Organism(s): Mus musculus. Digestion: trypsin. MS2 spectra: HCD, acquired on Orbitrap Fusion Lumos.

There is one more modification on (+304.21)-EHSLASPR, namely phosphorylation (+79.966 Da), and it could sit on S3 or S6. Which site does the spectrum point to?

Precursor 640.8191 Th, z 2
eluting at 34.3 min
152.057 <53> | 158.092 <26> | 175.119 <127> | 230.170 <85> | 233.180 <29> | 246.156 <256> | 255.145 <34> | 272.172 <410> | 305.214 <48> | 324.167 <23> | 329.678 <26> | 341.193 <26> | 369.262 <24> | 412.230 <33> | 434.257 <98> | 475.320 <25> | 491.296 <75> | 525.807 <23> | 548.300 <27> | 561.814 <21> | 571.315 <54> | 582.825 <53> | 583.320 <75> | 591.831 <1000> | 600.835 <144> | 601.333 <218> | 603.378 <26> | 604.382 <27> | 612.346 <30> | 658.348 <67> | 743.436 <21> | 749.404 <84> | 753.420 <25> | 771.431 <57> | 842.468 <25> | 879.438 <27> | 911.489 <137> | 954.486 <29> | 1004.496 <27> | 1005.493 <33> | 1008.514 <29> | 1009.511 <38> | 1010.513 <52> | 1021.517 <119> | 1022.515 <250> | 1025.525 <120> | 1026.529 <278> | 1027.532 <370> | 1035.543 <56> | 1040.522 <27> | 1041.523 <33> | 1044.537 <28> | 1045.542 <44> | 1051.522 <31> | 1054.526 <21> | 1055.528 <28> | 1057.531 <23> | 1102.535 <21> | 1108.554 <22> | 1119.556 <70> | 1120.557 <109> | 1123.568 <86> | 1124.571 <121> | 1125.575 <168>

Result: site S6, (+304.21)-EHSLAS(+79.97)PR. b3 at 658.348, b4 at 771.431 and b5 at 842.468 can be matched with the modification on S6, but not with it on S3.

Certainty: 99%
Marked peaks: 158.092 = y1-17 | 175.119 = y1 | 255.145 = y2-17 | 272.172 = y2 | 305.214 = intact tag | 341.193 = y3-98 | 412.230 = y4-98 | 434.257 = b1 | 571.315 = b2 | 591.831 = p-98^2+ | 612.346 = y6-98 | 658.348 = b3 | 743.436 = a4 | 749.404 = y7-98 | 753.420 = b4-18 | 771.431 = b4 | 842.468 = b5 | 911.489 = b6-98